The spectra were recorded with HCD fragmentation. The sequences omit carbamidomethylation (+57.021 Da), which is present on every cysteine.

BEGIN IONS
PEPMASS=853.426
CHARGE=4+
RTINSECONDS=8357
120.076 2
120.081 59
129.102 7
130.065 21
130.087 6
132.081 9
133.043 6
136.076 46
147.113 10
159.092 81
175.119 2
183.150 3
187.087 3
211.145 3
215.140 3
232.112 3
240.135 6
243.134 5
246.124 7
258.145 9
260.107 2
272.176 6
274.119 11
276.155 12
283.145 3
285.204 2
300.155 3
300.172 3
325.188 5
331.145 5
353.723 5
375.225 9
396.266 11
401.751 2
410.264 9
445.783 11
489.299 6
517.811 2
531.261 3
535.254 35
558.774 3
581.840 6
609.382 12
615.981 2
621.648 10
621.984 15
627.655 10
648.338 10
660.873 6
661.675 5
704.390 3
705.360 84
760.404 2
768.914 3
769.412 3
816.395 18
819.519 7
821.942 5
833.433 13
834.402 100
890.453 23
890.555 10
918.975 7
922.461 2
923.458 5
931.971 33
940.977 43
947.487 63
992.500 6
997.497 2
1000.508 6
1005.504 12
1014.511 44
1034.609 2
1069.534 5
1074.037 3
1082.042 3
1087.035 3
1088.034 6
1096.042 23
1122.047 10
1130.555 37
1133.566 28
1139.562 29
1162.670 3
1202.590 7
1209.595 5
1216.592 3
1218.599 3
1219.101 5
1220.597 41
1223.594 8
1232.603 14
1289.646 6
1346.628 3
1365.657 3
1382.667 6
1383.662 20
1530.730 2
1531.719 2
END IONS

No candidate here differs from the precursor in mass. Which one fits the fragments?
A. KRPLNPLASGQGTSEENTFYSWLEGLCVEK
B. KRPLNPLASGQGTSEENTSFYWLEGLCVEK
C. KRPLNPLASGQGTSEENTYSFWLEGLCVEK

Choice A, KRPLNPLASGQGTSEENTFYSWLEGLCVEK. Compare the matched b and y ions: 36 for A, 32 for B and 32 for C.

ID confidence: almost certain
Explained peaks:
120.081  imm F
129.102  y1-H2O
130.087  y1-NH3
133.043  imm C(cam)
136.076  imm Y
147.113  y1
159.092  imm W
183.150  int(PL-CO)
211.145  int(PL)
215.140  int(LE-CO)
232.112  int(CV-CO)
243.134  int(LE)
246.124  int(SW-CO)
258.145  y2-H2O
260.107  int(CV)
272.176  int(WL-CO)
274.119  int(SW)
276.155  y2
285.204  b2
300.155  int(LEG)
300.172  int(WL)
325.188  int(PLN)
331.145  int(GLC)
353.723  b6++
375.225  y3
401.751  b7-NH3++
410.264  b7++
445.783  b8++
489.299  b9++
517.811  b10++
535.254  y4
558.774  y9-NH3++
581.840  b11++
609.382  b5
627.655  b18+++
648.338  y5
660.873  b13++
704.390  b14++
705.360  y6
760.404  b15-NH3++
768.914  b15++
769.412  b15++ isotope
816.395  y13++
819.519  b7
833.433  b16++
834.402  y7
890.453  b17++
890.555  b8
931.971  b18-H2O++
940.977  b18++
947.487  y8
1005.504  b19-H2O++
1014.511  b19++
1034.609  b10
1087.035  b20-H2O++
1096.042  b20++
1130.555  b21-H2O++
1133.566  y9
1139.562  b21++
1162.670  b11
1202.590  y10-H2O
1220.597  y10
1223.594  b22-H2O++
1232.603  b22++
1365.657  y11-H2O
1383.662  y11
1530.730  y12